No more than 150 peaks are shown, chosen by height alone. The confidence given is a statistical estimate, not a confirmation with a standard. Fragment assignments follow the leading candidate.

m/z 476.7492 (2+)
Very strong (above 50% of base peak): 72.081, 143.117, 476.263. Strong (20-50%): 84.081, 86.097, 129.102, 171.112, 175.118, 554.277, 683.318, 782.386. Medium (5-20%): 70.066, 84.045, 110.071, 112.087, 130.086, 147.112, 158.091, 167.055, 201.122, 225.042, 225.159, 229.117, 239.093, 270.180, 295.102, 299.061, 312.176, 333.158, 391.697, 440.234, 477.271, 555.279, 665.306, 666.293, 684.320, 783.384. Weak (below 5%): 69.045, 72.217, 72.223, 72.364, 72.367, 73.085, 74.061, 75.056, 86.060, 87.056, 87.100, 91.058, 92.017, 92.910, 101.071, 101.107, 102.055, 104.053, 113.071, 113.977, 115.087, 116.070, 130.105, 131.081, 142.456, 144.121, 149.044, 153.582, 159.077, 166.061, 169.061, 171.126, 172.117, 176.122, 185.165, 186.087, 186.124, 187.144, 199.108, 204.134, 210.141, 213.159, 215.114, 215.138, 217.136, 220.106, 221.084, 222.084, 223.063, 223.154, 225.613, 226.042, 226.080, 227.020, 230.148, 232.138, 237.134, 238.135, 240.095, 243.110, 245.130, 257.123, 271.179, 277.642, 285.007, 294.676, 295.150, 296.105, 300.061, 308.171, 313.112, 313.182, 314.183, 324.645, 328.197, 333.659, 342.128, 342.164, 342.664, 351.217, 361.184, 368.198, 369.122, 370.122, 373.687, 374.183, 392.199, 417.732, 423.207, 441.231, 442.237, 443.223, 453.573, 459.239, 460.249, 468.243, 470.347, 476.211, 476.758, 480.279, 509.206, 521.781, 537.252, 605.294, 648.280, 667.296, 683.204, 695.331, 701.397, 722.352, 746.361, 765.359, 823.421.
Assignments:
y1 +R: 175.118
y2 +H: 312.176
y3 +Q: 440.234
y4 +N: 554.277
y4²⁺: 277.642
y5 +E: 683.318
y5²⁺: 342.164
y6 +V: 782.386
y6²⁺: 391.697
b2 +GL: 171.112
b3 +V: 270.180
y1-NH3: 158.091
y2-NH3: 295.150
y3-NH3: 423.207
y4-NH3: 537.252
y5-H2O: 665.306
y5-NH3: 666.293
y5-H2O²⁺: 333.158
y6-NH3: 765.359
a2: 143.117
int LV-CO: 185.165
int VE-CO: 201.122
int LV: 213.159
int NQ-CO: 215.114
int VE: 229.117
int NQ: 243.110
int ENQH: 509.206
imm(V): 72.081
imm(E-H2O): 84.045
imm(L/I): 86.097
imm(N): 87.056
imm(Q): 101.071
imm(E): 102.055
imm(H): 110.071
imm(R-NH3): 112.087
imm(L/I) 13C: 87.100
a2 13C: 144.121
b2 13C: 172.117
y1 13C: 176.122
y2 13C: 313.182
y5-H2O²⁺ 13C: 333.659
y5²⁺ 13C: 342.664
y6²⁺ 13C: 392.199
y4 13C: 555.279
y5-NH3 13C: 667.296
y5 13C: 684.320
y6 13C: 783.384
Proposed peptide: GLVENQHR
Confidence: high
Explained intensity: 60%
Backbone bonds with an ion: 6 of 7
From protein: Putative Tol-Pal system protein YbgF (Modular protein) (NITMOv2_3694, A0A0K2GGL8)
Location: 193-200
Organism: Nitrospira moscoviensis
Order not shown by the fragments: G1-L2

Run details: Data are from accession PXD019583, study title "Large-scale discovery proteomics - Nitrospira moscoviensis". organism=Nitrospira moscoviensis. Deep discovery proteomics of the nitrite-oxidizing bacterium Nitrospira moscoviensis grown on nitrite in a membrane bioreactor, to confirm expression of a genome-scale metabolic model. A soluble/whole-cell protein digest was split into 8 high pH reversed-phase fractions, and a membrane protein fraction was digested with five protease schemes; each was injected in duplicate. Sample conditions: run type: fraction series; strain: M-1; genome: NZ_CP011801.1; material: cells; medium: NOB mineral salts medium with nitrite; setting: membrane bioreactor, steady state; extract: soluble protein fraction, high pH reversed-phase fractionated; fraction: high pH fraction 2. The digestion used trypsin. Measurements were performed with Q Exactive as the instrument.